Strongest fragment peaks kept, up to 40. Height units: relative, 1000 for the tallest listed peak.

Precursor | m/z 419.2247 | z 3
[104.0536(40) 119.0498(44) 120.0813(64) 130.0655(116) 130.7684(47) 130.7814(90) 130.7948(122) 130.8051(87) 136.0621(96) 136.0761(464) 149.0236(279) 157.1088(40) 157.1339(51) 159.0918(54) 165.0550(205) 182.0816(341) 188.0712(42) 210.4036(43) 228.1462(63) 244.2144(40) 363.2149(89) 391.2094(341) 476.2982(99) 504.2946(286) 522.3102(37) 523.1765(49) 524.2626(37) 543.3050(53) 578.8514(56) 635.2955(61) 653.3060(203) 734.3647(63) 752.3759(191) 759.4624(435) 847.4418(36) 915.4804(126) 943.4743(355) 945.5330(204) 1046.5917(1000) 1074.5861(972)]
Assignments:
- 182.08: y1
- 653.31: y4
- 752.38: y5
- 228.15: b2
- 391.21: b3
- 504.29: b4
- 759.46: b6
- 1074.59: b8
- 635.30: y4-H2O
- 734.36: y5-H2O
- 847.44: y6-H2O
- 363.21: a3
- 476.30: a4
- 1046.59: a8
- 136.08: immonium Y
- 159.09: immonium W
Peptide: RAYLVRWEY
Match confidence: secure, 99%
Alternatives: -
Molecular formula: C60H86N16O14; Calculated mass: 1254.6509 Da; Precursor error: +1.1 ppm; Bonds covered: 6 of 8; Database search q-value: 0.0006; Organism: Homo sapiens; Order not shown by the fragments: R1-A2, W7-E8

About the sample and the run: The sample was prepared from Homo sapiens. The sample: strain: Fibro-iPSC; material: cells; treatment: interferon gamma; dose: 40 ng/mL; time: 72 hours; extract: MHC class I immunoprecipitation (W6/32). Measurement was carried out with no protease digestion. Recorded on Q Exactive HF.